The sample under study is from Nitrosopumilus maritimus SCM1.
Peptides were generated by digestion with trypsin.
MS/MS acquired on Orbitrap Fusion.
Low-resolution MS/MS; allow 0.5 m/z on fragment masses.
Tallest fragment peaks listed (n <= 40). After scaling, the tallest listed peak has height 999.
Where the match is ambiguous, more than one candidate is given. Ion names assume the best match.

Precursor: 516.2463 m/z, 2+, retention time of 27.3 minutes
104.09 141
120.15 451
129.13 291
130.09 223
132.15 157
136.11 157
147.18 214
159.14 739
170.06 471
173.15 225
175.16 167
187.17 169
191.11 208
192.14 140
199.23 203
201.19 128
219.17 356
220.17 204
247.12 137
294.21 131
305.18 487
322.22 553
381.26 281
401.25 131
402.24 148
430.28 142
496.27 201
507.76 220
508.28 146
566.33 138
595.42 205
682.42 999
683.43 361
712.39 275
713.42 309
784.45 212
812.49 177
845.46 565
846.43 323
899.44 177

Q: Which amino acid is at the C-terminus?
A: Lysine, i.e. K.

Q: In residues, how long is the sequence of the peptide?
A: 8 amino acid residues.

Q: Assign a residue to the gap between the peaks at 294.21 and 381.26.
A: The spacing of 87.05 matches serine (S), whose residue mass is 87.03.

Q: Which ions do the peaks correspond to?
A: 147.18 [y1], 294.21 [y2], 381.26 [y3], 496.27 [y4], 595.42 [y5], 682.42 [y6], 845.46 [y7], 129.13 [y1-H2O], 322.22 [a2], 120.15 [imm F], 136.11 [imm Y], 683.43 [y6 isotope], 846.43 [y7 isotope]

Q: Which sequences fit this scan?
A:
#1 WYSVDSFK, 99%

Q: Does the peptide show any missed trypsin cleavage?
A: None were missed.

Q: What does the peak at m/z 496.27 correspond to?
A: The ion observed at m/z 496.27 is y4. It represents the last 4 residues (DSFK), charge 1+.

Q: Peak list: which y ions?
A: y1, y2, y3, y4, y5, y6 and y7.